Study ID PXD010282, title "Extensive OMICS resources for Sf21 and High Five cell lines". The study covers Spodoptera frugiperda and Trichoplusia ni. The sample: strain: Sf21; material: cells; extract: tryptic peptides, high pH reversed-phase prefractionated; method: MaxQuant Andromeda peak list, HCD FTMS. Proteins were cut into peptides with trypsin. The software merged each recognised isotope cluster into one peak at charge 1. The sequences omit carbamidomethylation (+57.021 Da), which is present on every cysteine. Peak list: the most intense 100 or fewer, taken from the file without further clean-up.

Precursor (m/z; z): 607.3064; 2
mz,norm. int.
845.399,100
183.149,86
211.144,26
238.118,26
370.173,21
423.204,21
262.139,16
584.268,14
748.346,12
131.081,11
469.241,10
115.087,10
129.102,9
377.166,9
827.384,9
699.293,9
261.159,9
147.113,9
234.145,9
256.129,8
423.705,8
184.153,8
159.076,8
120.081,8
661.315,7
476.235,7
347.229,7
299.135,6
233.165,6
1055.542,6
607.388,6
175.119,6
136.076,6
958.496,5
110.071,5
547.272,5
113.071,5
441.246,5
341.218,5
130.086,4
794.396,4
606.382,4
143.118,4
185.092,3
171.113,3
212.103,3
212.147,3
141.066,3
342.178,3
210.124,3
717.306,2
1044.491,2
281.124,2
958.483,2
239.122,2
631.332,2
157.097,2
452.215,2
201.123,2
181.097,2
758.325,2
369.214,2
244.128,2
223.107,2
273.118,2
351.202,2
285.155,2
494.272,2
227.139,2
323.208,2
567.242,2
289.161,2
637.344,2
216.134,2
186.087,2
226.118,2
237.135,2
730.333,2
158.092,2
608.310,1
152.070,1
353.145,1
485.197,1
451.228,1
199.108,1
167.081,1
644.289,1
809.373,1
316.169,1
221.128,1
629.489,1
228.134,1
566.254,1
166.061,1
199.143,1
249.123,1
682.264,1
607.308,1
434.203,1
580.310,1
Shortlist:
1. GTPLPSNAVDDK: 0.99
Modified residues: none
Mass error: -0.3 ppm
Bond coverage: 10 of 11
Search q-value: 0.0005
Measured neutral mass: 1212.598 Da
Marked peaks: 845.399: y8 | 183.149: internal PL-CO | 211.144: internal PL | 238.118: b3-H2O | 370.173: internal PSNA | 423.204: y8²⁺ | 262.139: y2 | 584.268: internal PSNAVD | 748.346: y7 | 131.081: a2 | 469.241: internal PSNAV | 129.102: y1-H2O | 377.166: y3 | 827.384: y8-H2O | 147.113: y1 | 256.129: b3 | 423.705: y8²⁺ M+1 | 184.153: internal PL-CO M+1 | 159.076: b2 | 661.315: y6 | 476.235: y4 | 299.135: internal PSN | 1055.542: y10 | 547.272: y5 | 341.218: a4 | 130.086: y1-NH3 | 143.118: internal AV-CO | 185.092: internal PS | 171.113: internal AV | 212.147: internal PL M+1 | 141.066: b2-H2O | 281.124: internal PSN-H2O | 958.483: y9 | 239.122: b3-H2O M+1 | 157.097: internal PS-CO | 181.097: internal TP-H2O | 369.214: b4 | 244.128: y2-H2O | 273.118: internal SNA | 351.202: b4-H2O | 285.155: internal NAV | 186.087: internal NA | 730.333: y7-H2O | 158.092: internal NA-CO | 199.108: internal TP | 167.081: internal PS-H2O | 644.289: y6-NH3 | 228.134: a3 | 607.308: precursor²⁺ | 580.310: internal PLPSNA